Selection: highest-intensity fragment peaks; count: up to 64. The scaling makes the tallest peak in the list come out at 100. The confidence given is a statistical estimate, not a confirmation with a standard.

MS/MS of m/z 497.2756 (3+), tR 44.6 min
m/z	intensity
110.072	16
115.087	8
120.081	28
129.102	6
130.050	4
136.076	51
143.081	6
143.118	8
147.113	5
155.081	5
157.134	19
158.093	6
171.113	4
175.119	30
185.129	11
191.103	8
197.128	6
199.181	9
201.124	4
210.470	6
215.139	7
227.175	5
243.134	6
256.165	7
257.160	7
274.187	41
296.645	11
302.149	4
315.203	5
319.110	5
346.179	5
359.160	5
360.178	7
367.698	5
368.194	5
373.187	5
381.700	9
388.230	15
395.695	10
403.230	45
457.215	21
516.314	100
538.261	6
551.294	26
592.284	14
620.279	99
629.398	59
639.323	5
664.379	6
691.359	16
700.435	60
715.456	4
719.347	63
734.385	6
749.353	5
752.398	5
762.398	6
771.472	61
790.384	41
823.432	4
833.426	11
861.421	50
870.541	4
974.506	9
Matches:
1) NRDAYVAALLEVR, probability 99%
PTMs: none | Chemical formula: C65H108N20O20 | Calculated mass: 1488.8049 Da | Matched intensity: 78% | Species: Cupriavidus necator
Peak labels: 115.087: internal-AA-CO, 136.076: immonium Y, 143.081: internal-AA, 143.118: internal-VA-CO, 157.134: internal-AL-CO, 158.093: y1-NH3, 171.113: internal-VA, 175.119: y1, 185.129: internal-AL, 199.181: internal-LL-CO, 215.139: internal-LE-CO, 227.175: internal-LL, 243.134: internal-LE, 256.165: internal-AAL, 257.160: y2-NH3, 274.187: y2, 315.203: y5++, 360.178: b6++, 395.695: b7++, 403.230: y3, 457.215: b4, 516.314: y4, 592.284: a5, 620.279: b5, 629.398: y5, 700.435: y6, 719.347: b6, 771.472: y7, 790.384: b7, 833.426: a8, 861.421: b8, 870.541: y8, 974.506: b9

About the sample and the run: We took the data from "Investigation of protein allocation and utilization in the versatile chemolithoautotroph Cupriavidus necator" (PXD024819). The sample originates from Cupriavidus necator H16. Experimental condition: strain: H16 (DSM 428); genome: GCA_000009285.2; material: whole cells; setting: chemostat steady state; medium: minimal medium, ammonium limitation (fructose carbon source); dilution rate: 0.20 per hour. Digestion enzyme: trypsin. Instrument: Q Exactive HF; fragmentation: HCD.